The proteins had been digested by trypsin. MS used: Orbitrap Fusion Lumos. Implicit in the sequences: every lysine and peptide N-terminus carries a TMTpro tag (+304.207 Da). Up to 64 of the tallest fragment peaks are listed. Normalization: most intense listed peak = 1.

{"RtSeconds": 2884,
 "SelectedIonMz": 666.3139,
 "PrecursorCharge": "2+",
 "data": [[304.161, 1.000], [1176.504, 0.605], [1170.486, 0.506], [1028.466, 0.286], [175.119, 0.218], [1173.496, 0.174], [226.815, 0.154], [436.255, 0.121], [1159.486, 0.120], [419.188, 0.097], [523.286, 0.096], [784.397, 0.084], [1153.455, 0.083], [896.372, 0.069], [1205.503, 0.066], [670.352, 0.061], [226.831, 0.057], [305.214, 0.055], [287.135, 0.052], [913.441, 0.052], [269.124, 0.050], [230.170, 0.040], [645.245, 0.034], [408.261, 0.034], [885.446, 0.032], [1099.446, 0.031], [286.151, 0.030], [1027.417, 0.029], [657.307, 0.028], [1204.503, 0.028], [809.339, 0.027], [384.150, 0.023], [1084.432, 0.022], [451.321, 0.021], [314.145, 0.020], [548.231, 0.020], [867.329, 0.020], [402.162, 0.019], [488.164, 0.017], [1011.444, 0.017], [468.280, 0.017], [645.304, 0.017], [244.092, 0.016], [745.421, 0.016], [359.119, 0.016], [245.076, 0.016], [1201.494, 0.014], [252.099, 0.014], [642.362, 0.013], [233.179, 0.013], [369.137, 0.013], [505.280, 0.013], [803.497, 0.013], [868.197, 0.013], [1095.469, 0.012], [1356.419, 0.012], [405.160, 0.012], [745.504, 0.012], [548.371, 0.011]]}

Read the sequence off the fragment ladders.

The precursor sits at m/z 666.3139 with charge 2+, so the neutral mass is 1330.613 Da.

y series | from C-terminus | start H2O + H+ (19.018):
y1 175.119: +156.101 = R
y2 304.161: +129.042 = E
y3 419.188: +115.027 = D
y4 548.231: +129.043 = E
y6 809.339: +261.108 = possibly F + N
y7 896.372: +87.033 = S
Interval from the last y ion to the full peptide (MH+): 435.25 = M with the terminal +304.21

For the b series, read from the N-terminus and start from a proton (1.007):
b1 436.255: +435.248 = M with the terminal +304.21
b2 523.286: +87.031 = S
b3 670.352: +147.066 = F
b4 784.397: +114.045 = N
b5 913.441: +129.044 = E
b6 1028.466: +115.025 = D
Difference between MH+ less water and the last b ion: 285.14 = possibly E + R, or V + W

The assignment is MSFNEDER, and calculation gives its mass as 1330.615 Da.

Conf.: almost certain
Labelled peaks:
304.161  y2
1028.466  b6
175.119  y1
436.255  b1
419.188  y3
523.286  b2
784.397  b4
896.372  y7
670.352  b3
305.214  cleaved tag
287.135  y2-NH3
913.441  b5
645.245  y5-NH3
408.261  a1
885.446  a5
286.151  y2-H2O
657.307  prec-H2O++
809.339  y6
548.231  y4
402.162  y3-NH3
488.164  int. NEDE
1011.444  b6-NH3
244.092  int. NE
359.119  int. NED
245.076  int. ED
642.362  a3
505.280  b2-H2O